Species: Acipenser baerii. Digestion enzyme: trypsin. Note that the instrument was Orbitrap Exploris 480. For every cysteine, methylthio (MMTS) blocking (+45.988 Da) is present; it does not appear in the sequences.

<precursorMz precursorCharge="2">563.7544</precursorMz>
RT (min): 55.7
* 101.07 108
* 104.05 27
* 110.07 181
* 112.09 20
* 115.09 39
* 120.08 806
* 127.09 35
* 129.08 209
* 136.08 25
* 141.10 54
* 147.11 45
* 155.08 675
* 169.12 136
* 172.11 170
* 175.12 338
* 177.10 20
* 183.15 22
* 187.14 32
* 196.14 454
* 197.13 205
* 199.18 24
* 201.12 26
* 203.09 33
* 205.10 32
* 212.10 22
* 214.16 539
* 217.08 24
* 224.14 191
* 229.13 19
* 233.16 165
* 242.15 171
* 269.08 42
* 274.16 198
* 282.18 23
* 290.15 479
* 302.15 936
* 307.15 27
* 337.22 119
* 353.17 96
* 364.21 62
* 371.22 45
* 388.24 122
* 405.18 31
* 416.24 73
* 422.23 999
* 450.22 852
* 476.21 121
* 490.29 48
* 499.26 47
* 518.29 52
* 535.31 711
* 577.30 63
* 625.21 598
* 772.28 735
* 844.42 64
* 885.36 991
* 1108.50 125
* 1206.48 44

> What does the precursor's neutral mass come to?
1125.494 Da; that is (m/z − 1.00728) times 2.

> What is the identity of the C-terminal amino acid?
R (arginine).

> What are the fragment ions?
175.12: y1 +R; 290.15: y2 +D; 405.18: y3 +D; 476.21: y4 +A; 625.21: y5 +C; 772.28: y6 +F; 885.36: y7 +L; 242.15: b2 +QI; 224.14: b2-H2O; 337.22: b3-H2O; 101.07: a1; 214.16: a2; 112.09: Imm-R-NH3; 120.08: Imm-F

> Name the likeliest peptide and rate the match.
QILFCADDR, 99%

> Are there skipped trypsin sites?
No, none.

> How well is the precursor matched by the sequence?
Against the calculated m/z of 563.7546, the error is -0.4 ppm.